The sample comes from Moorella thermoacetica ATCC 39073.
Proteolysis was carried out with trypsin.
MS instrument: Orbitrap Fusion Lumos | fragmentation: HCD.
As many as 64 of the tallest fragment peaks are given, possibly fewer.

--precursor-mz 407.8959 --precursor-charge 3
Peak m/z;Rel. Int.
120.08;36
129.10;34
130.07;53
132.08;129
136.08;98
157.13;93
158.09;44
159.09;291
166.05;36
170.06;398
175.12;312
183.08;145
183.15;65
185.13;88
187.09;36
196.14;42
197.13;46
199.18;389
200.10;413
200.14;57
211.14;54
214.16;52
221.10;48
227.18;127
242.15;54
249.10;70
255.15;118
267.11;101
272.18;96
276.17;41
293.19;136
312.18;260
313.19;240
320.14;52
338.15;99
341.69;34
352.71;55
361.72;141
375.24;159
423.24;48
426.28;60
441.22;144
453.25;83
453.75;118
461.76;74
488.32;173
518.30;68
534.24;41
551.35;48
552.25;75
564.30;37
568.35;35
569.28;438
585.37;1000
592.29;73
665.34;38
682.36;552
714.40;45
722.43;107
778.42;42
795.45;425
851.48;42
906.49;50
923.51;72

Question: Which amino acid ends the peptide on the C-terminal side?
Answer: Arginine, R.

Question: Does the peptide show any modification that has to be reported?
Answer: No modification to report.

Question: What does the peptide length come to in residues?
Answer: The peptide has 10 residues.

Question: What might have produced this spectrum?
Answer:
1. WLAEHPLVTR (prob. 99%)

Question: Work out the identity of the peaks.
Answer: 175.12 (y1), 276.17 (y2), 375.24 (y3), 488.32 (y4), 585.37 (y5), 293.19 (y5++), 722.43 (y6), 361.72 (y6++), 851.48 (y7), 461.76 (y8++), 518.30 (y9++), 158.09 (y1-NH3), 568.35 (y5-NH3), 352.71 (y6-H2O++), 453.25 (y8-NH3++), 272.18 (a2), 320.14 (internal-AEH-H2O), 338.15 (internal-AEH), 159.09 (immonium W)
Another precursor seems to contribute: ILAQIIQEHR, charge 3, m/z 407.58; its peaks: 227.18 (b2), 312.18 (y2), 441.22 (y3), 569.28 (y4), 682.36 (y5), 795.45 (y6), 923.51 (y7)